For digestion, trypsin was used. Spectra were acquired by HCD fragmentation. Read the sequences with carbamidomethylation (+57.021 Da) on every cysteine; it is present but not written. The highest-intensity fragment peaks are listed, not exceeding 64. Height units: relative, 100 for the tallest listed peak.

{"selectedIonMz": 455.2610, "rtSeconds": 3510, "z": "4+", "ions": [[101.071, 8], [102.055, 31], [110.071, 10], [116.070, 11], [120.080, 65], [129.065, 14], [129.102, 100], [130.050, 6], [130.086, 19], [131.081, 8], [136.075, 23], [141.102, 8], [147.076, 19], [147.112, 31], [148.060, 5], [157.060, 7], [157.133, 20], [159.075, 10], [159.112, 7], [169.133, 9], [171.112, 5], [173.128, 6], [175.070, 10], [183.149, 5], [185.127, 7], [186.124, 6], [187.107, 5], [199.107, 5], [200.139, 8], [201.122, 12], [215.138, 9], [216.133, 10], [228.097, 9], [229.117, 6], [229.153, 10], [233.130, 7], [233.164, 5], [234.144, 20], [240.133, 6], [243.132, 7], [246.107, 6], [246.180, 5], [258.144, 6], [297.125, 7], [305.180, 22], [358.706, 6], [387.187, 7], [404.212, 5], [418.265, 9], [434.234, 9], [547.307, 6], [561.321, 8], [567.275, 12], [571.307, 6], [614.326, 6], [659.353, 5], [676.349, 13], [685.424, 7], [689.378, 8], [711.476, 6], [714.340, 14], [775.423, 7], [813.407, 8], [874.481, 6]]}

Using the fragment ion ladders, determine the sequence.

For the precursor at m/z 455.2610 in charge state 4+, the neutral mass is 1817.015 Da.

From a start of water plus a proton (19.018), the y ions read from the C-terminal end:
y1 147.112: +128.094 = K
y2 234.144: +87.032 = S
y3 305.180: +71.036 = A
y4 418.265: +113.085 = L/I
y5 547.307: +129.042 = E
y6 676.349: +129.042 = E
y7 775.423: +99.074 = V
y8 874.481: +99.058 = V
Gap from the last y ion to MH+: 943.54 = residues left unassigned

We read the b series from the N-terminus, starting from a proton (1.007):
b2 175.070: +174.063 = tentatively S + S
b3 246.107: +71.037 = A

Joining the ladders at b 246.107 and y 874.481: 698.44 = residues left unassigned

The steps fix [174.063]A[698.44]VVEELASK, where a mass stands for residues that they leave open. L = Leu or Ile.

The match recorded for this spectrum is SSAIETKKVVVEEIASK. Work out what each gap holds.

The gap of 174.063 is SS, calculated 174.064.
The gap of 698.44 is IETKKV, calculated 698.433.
Peptide mass: 1817.015 Da (calculated).

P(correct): 99%
Peaks accounted for: 147.112 y_1, 234.144 y_2, 305.180 y_3, 418.265 y_4, 547.307 y_5, 676.349 y_6, 775.423 y_7, 874.481 y_8, 175.070 b_2, 246.107 b_3, 129.102 y_1-H2O, 130.086 y_1-NH3, 216.133 y_2-H2O, 201.122 y_4-NH3²⁺, 157.060 b_2-H2O, 228.097 b_3-H2O, 147.076 a_2, 102.055 E immonium